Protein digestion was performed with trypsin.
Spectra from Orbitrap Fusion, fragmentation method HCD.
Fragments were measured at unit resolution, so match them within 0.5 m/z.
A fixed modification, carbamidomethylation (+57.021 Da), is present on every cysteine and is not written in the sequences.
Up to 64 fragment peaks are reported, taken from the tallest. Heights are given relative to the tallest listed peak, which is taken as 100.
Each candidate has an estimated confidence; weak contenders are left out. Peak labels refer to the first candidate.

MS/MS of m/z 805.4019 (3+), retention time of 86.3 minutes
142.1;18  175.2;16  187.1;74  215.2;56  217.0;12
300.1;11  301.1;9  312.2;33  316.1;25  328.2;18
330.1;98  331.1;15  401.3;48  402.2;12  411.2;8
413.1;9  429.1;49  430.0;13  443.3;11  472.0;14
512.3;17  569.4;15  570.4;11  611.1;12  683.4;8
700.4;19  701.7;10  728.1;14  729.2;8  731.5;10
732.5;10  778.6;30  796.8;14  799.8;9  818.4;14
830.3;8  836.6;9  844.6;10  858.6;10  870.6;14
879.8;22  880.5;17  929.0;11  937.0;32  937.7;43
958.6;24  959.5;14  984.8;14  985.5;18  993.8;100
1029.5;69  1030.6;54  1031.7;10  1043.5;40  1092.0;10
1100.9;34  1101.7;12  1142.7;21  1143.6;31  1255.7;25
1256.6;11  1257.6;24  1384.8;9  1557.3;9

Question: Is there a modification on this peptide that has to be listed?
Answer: No.

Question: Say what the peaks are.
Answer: y1 +R (175.2) | y4 +HTV (512.3) | y5 +G (569.4) | y6 +M (700.4) | y8 +EE (958.6) | y9 +A (1029.5) | y10 +I (1142.7) | y11 +L (1255.7) | y13++ +AQ (728.1) | y14++ +T (778.6) | y16++ +SD (879.8) | y17++ +D (937.0) | y18++ +I (993.8) | y20++ +DV (1100.9) | b2 +IT (215.2) | b3 +D (330.1) | y16-H2O++ (870.6) | b3-H2O (312.2) | b4-H2O (411.2) | a2 (187.1) | a4 (401.3) | p-H2O+++ (799.8) | y8 13C (959.5) | y9 13C (1030.6) | y11 13C (1256.6)

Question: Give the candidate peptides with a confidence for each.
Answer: ITDVIDSDTAQLIAEEMGHTVR 99%

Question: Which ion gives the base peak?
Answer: It is y18++ at m/z 993.8: the last 18 residues (IDSDTAQLIAEEMGHTVR), charge 2+.

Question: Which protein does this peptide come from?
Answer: Translation initiation factor IF-2 (infB, A0A2N9AQR3), residues 440 to 461.

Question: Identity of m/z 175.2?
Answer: The identity of the m/z 175.2 peak is y1: the last residue (R), charge 1+.